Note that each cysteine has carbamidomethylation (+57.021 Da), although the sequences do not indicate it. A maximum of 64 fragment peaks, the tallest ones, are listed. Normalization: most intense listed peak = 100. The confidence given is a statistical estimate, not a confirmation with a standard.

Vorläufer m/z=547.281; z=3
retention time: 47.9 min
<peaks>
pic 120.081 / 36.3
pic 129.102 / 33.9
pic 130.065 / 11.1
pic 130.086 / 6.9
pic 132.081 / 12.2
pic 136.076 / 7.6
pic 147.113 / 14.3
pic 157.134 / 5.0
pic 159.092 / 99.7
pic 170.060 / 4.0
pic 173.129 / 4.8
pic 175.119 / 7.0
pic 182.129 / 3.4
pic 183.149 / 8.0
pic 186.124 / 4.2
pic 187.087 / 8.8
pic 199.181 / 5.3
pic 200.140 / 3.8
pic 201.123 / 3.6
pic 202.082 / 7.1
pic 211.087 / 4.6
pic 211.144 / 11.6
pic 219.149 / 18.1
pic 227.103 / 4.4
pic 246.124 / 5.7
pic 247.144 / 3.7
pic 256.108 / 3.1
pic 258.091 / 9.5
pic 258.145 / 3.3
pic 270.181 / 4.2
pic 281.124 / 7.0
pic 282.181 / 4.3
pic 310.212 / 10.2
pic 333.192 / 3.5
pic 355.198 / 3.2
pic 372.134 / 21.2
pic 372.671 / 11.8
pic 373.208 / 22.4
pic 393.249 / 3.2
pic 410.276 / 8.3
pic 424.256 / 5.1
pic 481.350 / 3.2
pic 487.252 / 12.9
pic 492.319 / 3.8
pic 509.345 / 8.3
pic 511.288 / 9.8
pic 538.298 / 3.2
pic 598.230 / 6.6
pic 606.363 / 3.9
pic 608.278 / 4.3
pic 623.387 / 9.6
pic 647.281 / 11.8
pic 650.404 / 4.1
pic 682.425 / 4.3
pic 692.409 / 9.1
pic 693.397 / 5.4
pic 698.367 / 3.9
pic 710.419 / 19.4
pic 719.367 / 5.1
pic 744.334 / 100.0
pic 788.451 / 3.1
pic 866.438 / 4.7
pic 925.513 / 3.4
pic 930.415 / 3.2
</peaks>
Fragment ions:
147.113,y1+
373.208,y3+
487.252,y4+
647.281,y5+
744.334,y6+
372.671,y6++
930.415,y7+
200.140,b2+
410.276,b4+
509.345,b5+
623.387,b6+
710.419,b7+
129.102,y1-H2O+
130.086,y1-NH3+
258.145,y2-H2O+
355.198,y3-H2O+
182.129,b2-H2O+
393.249,b4-NH3+
492.319,b5-NH3+
606.363,b6-NH3+
692.409,b7-H2O+
693.397,b7-NH3+
481.350,a5+
682.425,a7+
183.149,internal PL-CO
202.082,internal NS
211.144,internal PL
227.103,internal PE
258.091,internal PC
282.181,internal APL
310.212,internal PLV
372.134,internal PCN
424.256,internal PLVN
511.288,internal PLVNS
598.230,internal PCNPE
159.092,imm W
Rank 1: KAPLVNSWPCNPEK
Est. probability: 99%
Modifications: only the fixed ones
Elemental formula: C73H114N20O21S
Monoisotopic mass: 1638.8188 Da
Backbone bonds with an ion: 10 of 13
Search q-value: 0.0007
Organism: Dicentrarchus labrax
Measured neutral mass: 1638.821 Da
Specificity: one end was not made by the enzyme

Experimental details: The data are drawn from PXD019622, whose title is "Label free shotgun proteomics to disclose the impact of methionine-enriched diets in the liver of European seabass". The sample analysed here came from Dicentrarchus labrax. Conditions of this sample: material: liver; time: 85 days of feeding. The proteins were cleaved with trypsin. The mass spectrometer was Q Exactive.